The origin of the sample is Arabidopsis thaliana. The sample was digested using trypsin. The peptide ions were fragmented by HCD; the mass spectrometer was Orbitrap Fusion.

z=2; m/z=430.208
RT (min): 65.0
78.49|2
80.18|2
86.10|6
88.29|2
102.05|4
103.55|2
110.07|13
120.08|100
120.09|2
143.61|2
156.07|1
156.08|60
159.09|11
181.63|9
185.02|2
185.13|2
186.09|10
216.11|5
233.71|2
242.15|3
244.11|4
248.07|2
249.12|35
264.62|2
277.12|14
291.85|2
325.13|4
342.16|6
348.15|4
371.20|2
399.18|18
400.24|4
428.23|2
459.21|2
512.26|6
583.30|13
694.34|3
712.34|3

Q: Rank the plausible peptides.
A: FEALGWH (confidence 0.99)

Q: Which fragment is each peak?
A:
156.08  y1
342.16  y2
399.18  y3
512.26  y4
583.30  y5
712.34  y6
277.12  b2
348.15  b3
694.34  y6-H2O
249.12  a2
185.13  AL internal
216.11  GW-CO internal
242.15  ALG internal
244.11  GW internal
428.23  ALGW internal
86.10  imm. L/I
102.05  imm. E
110.07  imm. H
120.08  imm. F
159.09  imm. W

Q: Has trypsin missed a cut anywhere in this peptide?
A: Zero missed sites.

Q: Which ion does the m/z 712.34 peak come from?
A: For m/z 712.34, the assignment is y6: the last 6 residues (EALGWH), charge 1+.

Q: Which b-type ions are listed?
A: b2 and b3.